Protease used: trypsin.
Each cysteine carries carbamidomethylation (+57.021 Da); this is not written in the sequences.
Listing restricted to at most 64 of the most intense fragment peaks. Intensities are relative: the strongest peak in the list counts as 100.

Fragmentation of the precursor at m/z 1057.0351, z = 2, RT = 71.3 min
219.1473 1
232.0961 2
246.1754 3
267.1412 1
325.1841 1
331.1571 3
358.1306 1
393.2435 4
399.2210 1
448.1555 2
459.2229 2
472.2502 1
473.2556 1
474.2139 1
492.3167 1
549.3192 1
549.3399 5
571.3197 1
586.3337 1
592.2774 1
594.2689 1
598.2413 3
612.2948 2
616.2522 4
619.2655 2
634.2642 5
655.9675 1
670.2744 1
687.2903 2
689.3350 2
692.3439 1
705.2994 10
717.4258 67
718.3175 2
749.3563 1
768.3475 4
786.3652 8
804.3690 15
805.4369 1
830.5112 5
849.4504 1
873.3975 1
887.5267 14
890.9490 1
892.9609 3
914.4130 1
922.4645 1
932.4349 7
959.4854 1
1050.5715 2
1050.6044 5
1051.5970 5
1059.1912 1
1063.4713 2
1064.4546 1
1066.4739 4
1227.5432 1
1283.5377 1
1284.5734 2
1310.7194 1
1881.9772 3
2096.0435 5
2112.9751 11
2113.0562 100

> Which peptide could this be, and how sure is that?
GSSVSSEAVQMYGIPAGVFVK
Certainty: secure

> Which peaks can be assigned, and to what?
mz,ion
2113.0562,precursor
717.4258,y7
804.3690,b9
887.5267,y9
705.2994,b8
786.3652,b9-H2O
932.4349,b10
634.2642,b7
1050.6044,y10
830.5112,y8
549.3399,y5
616.2522,b7-H2O
393.2435,y3
1881.9772,y18
331.1571,b4
687.2903,b8-H2O
1063.4713,b11
232.0961,b3
1283.5377,b13
571.3197,internal-PAGVFV
472.2502,internal-PAGVF
325.1841,internal-PAGV
492.3167,y4
914.4130,b10-H2O

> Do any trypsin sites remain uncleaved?
It has none.